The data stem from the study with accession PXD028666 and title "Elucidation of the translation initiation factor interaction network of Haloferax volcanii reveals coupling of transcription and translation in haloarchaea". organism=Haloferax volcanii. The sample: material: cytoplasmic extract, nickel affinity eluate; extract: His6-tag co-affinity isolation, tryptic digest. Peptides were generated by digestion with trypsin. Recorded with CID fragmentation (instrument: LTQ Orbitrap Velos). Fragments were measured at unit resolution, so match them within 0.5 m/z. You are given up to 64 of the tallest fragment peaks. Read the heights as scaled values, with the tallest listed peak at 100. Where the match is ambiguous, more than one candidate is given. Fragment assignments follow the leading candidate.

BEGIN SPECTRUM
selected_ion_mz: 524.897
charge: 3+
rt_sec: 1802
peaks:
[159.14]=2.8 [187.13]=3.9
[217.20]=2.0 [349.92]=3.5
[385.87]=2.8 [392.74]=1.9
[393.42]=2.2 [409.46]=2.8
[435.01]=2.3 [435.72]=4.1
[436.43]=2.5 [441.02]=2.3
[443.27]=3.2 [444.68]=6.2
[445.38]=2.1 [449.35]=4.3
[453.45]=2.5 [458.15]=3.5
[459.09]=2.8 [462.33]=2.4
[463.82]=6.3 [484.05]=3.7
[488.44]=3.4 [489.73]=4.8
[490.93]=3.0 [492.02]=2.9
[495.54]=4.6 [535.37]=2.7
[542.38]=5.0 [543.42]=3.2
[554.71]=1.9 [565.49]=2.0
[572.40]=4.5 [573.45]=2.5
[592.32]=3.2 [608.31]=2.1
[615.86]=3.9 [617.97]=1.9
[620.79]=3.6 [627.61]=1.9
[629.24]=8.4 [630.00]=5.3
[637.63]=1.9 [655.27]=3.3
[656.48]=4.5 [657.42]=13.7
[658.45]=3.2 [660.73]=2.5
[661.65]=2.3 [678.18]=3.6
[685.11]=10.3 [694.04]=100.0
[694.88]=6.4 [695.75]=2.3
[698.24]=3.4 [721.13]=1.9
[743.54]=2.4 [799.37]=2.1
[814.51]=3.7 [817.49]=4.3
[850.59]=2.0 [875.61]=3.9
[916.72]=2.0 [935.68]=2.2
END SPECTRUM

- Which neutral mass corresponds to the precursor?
  1571.669 Da, found by subtracting 1.00728 from the m/z and multiplying the difference by 3.

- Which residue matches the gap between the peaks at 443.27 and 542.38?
  gap=99.11; residue=valine (V); residue mass=99.07

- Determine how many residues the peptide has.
  14 residues.

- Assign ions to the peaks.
  443.27	y4
542.38	y5 +V
657.42	y6 +D
436.43	y8++ +DV
629.24	y11++ +DRD
694.04	y12++ +E
743.54	y13++ +V
817.49	b7
685.11	b12++ or y12-H2O++
658.45	y6 M+1

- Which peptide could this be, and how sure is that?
  SVEDRDDVDVTHAD
Estimated probability: 99%
Not ruled out: none in contention

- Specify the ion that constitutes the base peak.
  m/z 694.04 = y12++; the last 12 residues (EDRDDVDVTHAD), charge 2+.

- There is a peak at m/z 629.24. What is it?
  The peak at m/z 629.24 comes from y11++, that is, the last 11 residues (DRDDVDVTHAD), charge 2+.